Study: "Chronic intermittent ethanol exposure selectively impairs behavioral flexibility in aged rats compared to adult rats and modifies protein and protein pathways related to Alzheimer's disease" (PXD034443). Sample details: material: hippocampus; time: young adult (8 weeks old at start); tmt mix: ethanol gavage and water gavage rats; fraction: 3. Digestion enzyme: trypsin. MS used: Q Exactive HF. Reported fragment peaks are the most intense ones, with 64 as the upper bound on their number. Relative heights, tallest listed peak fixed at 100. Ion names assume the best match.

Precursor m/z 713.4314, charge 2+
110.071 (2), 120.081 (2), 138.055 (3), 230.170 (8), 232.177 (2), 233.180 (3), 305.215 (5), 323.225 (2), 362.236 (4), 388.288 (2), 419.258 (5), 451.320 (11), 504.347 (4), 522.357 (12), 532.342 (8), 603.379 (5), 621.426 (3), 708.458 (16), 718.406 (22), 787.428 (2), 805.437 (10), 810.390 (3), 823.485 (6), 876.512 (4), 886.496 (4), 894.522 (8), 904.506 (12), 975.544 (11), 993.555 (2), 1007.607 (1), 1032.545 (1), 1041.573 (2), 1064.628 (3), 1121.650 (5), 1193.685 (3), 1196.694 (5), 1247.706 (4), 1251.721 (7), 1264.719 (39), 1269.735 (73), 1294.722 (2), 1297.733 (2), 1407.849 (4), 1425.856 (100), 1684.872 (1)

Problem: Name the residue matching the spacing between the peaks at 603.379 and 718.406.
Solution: The step is 115.027; aspartate (D) has residue mass 115.027 and matches it.

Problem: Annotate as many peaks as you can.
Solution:
305.215  tag ion
362.236  b1
419.258  b2
451.320  y1
504.347  a3
522.357  y2
532.342  b3
603.379  b4
621.426  y3
708.458  y4
718.406  b5
787.428  b6-H2O
805.437  b6
823.485  y5
876.512  y6-H2O
886.496  b7-H2O
894.522  y6
904.506  b7
975.544  b8
1007.607  y7
1064.628  y8
1425.856  precursor

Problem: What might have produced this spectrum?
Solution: [TMTpro]-GGIADSVAK[TMTpro]
Confidence: near certain, 99%
Competing matches: none found

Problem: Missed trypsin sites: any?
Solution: It has none.

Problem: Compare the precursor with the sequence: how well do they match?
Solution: Using the theoretical m/z of 713.4315, one obtains an error of -0.1 ppm.

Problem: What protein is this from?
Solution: Rab3 GTPase-activating protein non-catalytic subunit (Rab3gap2, Q5U1Z0), residues 934 to 942; number of other genes with the same peptide: 1.

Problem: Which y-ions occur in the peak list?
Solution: y1, y2, y3, y4, y5, y6, y7 and y8.